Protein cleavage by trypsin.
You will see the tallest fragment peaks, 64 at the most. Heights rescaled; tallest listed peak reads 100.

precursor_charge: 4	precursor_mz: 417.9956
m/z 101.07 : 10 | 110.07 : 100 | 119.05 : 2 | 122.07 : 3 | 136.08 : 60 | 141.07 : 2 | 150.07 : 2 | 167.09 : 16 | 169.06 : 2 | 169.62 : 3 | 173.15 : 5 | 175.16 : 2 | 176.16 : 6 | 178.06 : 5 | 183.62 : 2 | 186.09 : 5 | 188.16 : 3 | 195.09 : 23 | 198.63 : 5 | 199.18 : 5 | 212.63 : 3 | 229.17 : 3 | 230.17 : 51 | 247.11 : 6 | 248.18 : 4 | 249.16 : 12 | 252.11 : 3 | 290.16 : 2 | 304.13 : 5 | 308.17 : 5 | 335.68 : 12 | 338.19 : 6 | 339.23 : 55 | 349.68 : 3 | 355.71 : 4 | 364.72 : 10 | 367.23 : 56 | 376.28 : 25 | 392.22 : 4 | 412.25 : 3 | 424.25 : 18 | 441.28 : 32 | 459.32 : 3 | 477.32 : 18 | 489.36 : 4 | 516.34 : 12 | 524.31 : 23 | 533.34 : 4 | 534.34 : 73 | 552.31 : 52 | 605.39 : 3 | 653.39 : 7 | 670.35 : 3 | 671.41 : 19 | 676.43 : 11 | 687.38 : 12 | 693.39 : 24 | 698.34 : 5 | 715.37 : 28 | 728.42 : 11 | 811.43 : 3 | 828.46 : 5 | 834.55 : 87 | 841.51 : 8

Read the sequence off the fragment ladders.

The precursor, m/z 417.9956 with charge state 4+, has neutral mass 1667.953 Da.

y series | from C-terminus | start H2O + H+ (19.018):
y1 376.28: +357.26 = K(+229.16)
y2 477.32: +101.04 = T
y3 534.34: +57.02 = G
y4 671.41: +137.07 = H
y5 728.42: +57.01 = G
y6 841.51: +113.09 = L/I
Beyond the last y ion, up to the whole peptide (MH+): 827.45 = residues not identified by this step

Series: b; read from: N-terminus; start: a proton (1.007):
b1 367.23: +366.22 = H with the terminal +229.16
b2 424.25: +57.02 = G
b3 552.31: +128.06 = Q
b4 715.37: +163.06 = Y
b5 828.46: +113.09 = L/I

So the match is (tmt)-HGQYLIGHGTK(tmt), and its mass works out to 1667.951 Da. Note that the steps do not separate L from I.

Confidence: 99%
Annotation: y1 (376.28), y2 (477.32), y3 (534.34), y4 (671.41), y5 (728.42), y5 2+ (364.72), y6 (841.51), b1 (367.23), b2 (424.25), b2 2+ (212.63), b3 (552.31), b4 (715.37), b5 (828.46), y3-H2O (516.34), y4-H2O (653.39), y5-H2O 2+ (355.71), y6-H2O 2+ (412.25), b4-NH3 (698.34), b4-NH3 2+ (349.68), b5-NH3 (811.43), a1 (339.23), a3 (524.31), a4 (687.38), GH-CO internal (167.09), GQ internal (186.09), GH internal (195.09), GHG internal (252.11), IGH internal (308.17), Imm-Q (101.07), Imm-H (110.07), Imm-Y (136.08), cleaved tag (230.17)